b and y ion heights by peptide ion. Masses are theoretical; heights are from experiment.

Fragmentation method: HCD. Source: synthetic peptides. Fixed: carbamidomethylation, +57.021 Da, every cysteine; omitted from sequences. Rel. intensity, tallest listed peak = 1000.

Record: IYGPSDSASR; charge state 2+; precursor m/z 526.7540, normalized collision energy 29
pic 277.155 / 160 (b2)
pic 334.176 / 50 (b3)
pic 360.170 / 220 (y7^2+)
pic 388.680 / 160 (y8^2+)
pic 420.220 / 80 (y4)
pic 470.212 / 100 (y9^2+)
pic 535.247 / 50 (y5)
pic 622.279 / 90 (y6)
pic 719.332 / 170 (y7)
pic 720.320 / 30 (b7)
pic 776.353 / 1000 (y8)
pic 939.417 / 210 (y9)

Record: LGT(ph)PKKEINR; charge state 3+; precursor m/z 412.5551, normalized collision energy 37
pic 171.113 / 130 (b2)
pic 175.119 / 530 (y1)
pic 289.162 / 200 (y2)
pic 330.195 / 60 (y5^2+)
pic 394.243 / 120 (y6^2+)
pic 402.246 / 360 (y3)
pic 442.769 / 510 (y7^2+)
pic 531.289 / 630 (y4)
pic 659.383 / 1000 (y5)
pic 787.478 / 430 (y6)
pic 884.531 / 160 (y7)

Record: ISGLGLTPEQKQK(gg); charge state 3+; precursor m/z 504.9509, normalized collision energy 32
pic 201.123 / 190 (b2)
pic 258.145 / 140 (b3)
pic 261.156 / 130 (y1)
pic 389.214 / 100 (y2)
pic 428.250 / 200 (b5)
pic 436.235 / 670 (y6^2+)
pic 486.759 / 130 (y7^2+)
pic 517.309 / 210 (y3)
pic 541.334 / 60 (b6)
pic 571.812 / 20 (y9^2+)
pic 628.354 / 180 (y10^2+)
pic 642.382 / 20 (b7)
pic 645.368 / 180 (y4)
pic 656.865 / 10 (y11^2+)
pic 700.381 / 40 (y12^2+)
pic 774.410 / 140 (y5)
pic 871.463 / 1000 (y6)
pic 972.511 / 230 (y7)
pic 1085.595 / 20 (y8)
pic 1142.616 / 40 (y9)

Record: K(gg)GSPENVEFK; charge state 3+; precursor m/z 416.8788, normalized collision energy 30
pic 147.113 / 350 (y1)
pic 242.629 / 30 (b4^2+)
pic 261.650 / 40 (y4^2+)
pic 294.181 / 770 (y2)
pic 300.167 / 540 (b2)
pic 307.151 / 40 (b5^2+)
pic 364.172 / 20 (b6^2+)
pic 387.199 / 1000 (b3)
pic 423.224 / 530 (y3)
pic 431.719 / 220 (y7^2+)
pic 484.251 / 260 (b4)
pic 522.292 / 310 (y4)
pic 613.294 / 300 (b5)
pic 636.335 / 550 (y5)
pic 727.337 / 230 (b6)
pic 765.378 / 190 (y6)
pic 826.405 / 50 (b7)
pic 862.430 / 100 (y7)

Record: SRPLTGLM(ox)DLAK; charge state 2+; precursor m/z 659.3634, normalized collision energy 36
pic 147.113 / 1000 (y1)
pic 218.150 / 650 (y2)
pic 244.140 / 460 (b2)
pic 331.234 / 400 (y3)
pic 363.219 / 100 (b7^2+)
pic 436.737 / 130 (b8^2+)
pic 494.250 / 160 (b9^2+)
pic 555.325 / 120 (b5)
pic 612.346 / 340 (b6)
pic 725.430 / 580 (b7)
pic 987.493 / 840 (b9)
pic 1100.577 / 290 (b10)
pic 1171.614 / 130 (b11)